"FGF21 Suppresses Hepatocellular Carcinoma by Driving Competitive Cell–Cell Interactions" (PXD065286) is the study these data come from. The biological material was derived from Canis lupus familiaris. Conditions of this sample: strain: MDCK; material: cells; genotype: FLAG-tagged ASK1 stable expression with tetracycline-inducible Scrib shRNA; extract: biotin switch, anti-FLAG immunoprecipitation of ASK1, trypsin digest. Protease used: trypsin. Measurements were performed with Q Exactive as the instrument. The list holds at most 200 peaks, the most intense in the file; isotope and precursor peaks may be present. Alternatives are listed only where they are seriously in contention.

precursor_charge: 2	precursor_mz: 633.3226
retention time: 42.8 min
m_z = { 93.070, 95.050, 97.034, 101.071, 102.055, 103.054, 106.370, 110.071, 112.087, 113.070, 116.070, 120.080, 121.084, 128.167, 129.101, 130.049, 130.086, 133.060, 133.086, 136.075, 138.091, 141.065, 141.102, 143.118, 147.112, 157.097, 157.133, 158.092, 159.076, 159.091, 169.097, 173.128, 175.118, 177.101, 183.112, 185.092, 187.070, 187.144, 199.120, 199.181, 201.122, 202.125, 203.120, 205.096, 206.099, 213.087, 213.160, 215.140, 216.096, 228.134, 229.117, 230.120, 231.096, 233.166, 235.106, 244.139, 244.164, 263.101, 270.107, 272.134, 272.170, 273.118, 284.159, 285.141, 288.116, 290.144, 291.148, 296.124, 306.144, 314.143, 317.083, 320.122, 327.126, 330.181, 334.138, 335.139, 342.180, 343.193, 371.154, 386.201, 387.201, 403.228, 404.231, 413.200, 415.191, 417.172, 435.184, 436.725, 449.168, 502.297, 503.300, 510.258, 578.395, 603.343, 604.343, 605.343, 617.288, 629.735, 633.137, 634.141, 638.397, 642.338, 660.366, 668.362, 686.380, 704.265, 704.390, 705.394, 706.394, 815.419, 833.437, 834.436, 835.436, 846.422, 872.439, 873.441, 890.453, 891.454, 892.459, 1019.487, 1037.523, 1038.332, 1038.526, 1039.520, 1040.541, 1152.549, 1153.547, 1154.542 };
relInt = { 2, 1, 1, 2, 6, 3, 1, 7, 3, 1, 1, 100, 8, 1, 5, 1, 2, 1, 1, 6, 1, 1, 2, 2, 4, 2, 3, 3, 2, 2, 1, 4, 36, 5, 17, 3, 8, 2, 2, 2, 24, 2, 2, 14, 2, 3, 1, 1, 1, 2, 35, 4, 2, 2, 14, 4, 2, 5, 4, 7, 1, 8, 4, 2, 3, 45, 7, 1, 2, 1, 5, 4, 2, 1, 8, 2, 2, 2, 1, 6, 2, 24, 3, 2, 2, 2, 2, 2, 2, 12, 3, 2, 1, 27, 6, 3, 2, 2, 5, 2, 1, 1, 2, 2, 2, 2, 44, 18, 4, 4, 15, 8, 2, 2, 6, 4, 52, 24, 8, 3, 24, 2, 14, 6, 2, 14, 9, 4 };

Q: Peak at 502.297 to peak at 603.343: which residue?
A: Delta = 101.046; match: threonine (T) (residue mass 101.048).

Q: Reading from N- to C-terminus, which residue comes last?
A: Arginine, R.

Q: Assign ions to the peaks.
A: immonium E (102.055), immonium R-17 (112.087), immonium F (120.080), immonium F isotope (121.084), y1-17 (158.092), internal GE-28 (159.076), y1 (175.118), internal FG-28 (177.101), internal GE (187.070), a2 (201.122), a2 isotope (202.125), internal FG (205.096), internal FG isotope (206.099), internal ET-18 (213.087), internal VL (213.160), b2 (229.117), b2 isotope (230.120), internal ET (231.096), internal DF-28 (235.106), internal DF (263.101), internal GET-18 (270.107), y2-18 (272.134), y2-17 (273.118), internal GET (288.116), y2 (290.144), y2 isotope (291.148), internal DFG (320.122), internal FGE (334.138), internal FGE isotope (335.139), y3-17 (386.201), y3-17 isotope (387.201), y3 (403.228), y3 isotope (404.231), b4-18 (415.191), internal FGET (435.184), y8-18^2 (436.725), internal DFGE (449.168), y4 (502.297), y4 isotope (503.300), y9-18^2 (510.258), y5 (603.343), y5 isotope (604.343), y5 2nd isotope (605.343), y6-18 (686.380), y6 (704.390), y6 isotope (705.394), y6 2nd isotope (706.394), y7-18 (815.419), y7 (833.437), y7 isotope (834.436), y7 2nd isotope (835.436), y8-18 (872.439), y8-18 isotope (873.441), y8 (890.453), y8 isotope (891.454), y8 2nd isotope (892.459), y9 (1037.523), y9 isotope (1038.526), y10 (1152.549), y10 isotope (1153.547), y10 2nd isotope (1154.542)

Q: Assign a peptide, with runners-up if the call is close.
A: LDFGETTVLDR (prob. 0.99)

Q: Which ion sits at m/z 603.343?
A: You are looking at y5 at m/z 603.343, which corresponds to the last 5 residues (TVLDR), charge 1+.

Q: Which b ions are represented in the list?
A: b2.

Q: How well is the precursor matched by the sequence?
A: m/z calculated: 633.3222. Resulting error: +0.6 ppm.

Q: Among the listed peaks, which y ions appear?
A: y1, y2, y3, y4, y5, y6, y7, y8, y9 and y10.